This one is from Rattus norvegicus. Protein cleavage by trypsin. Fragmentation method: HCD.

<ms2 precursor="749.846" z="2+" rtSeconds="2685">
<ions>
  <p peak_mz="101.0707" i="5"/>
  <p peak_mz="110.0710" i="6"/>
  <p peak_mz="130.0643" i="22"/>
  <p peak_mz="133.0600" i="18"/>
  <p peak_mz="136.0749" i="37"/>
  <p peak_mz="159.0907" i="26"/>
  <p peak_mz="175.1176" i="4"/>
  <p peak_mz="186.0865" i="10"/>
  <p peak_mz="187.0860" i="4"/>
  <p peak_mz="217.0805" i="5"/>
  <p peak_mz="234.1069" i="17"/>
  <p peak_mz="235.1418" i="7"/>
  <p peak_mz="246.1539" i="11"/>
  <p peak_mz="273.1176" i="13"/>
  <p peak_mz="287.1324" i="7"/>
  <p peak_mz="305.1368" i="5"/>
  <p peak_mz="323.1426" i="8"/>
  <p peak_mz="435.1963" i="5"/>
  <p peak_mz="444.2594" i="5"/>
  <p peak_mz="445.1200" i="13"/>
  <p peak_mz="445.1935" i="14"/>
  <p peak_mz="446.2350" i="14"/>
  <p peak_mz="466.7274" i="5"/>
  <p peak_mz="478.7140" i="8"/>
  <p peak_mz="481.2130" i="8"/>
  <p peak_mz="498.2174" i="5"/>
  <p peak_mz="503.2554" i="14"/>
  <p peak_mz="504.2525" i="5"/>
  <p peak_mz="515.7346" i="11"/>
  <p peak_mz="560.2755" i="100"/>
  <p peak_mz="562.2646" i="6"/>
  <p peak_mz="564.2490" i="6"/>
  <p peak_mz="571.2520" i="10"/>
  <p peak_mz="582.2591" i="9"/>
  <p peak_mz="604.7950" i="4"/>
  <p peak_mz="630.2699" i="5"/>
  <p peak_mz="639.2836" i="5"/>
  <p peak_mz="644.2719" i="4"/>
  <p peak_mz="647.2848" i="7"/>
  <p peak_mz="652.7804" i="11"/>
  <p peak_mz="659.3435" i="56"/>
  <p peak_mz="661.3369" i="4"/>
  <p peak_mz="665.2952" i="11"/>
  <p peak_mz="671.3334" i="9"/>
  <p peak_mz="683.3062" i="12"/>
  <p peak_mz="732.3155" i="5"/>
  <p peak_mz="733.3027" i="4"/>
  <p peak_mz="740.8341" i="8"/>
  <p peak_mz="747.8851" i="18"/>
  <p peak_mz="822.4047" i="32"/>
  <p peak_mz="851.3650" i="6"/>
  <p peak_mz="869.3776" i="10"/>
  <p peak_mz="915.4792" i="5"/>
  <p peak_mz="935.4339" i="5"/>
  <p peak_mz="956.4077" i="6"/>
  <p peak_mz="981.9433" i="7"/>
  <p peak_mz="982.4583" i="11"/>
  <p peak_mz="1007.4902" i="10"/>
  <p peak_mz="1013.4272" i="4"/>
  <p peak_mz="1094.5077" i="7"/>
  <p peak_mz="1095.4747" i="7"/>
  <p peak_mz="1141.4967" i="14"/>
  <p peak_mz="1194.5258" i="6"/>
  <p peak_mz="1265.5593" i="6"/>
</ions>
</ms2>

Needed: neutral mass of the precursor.
1497.677 Da, obtained as 2 × (m/z − 1.00728).

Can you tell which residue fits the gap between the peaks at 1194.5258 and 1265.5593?
The gap equals 71.0335 and corresponds to alanine (A), which has a residue mass of 71.0371.

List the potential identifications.
KEDQGIYTC[Carbamidomethyl]VATN
P(correct): 99%
Alternatives: none

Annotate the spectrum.
101.0707 is imm. Q; 133.0600 is y1; 136.0749 is imm. Y; 217.0805 is y2-17; 234.1069 is y2; 287.1324 is y3-18; 564.2490 is y5; 647.2848 is y6-18; 665.2952 is y6; 671.3334 is b6; 740.8341 is prec-18^2; 935.4339 is b8; 1095.4747 is b9; 1194.5258 is b10; 1265.5593 is b11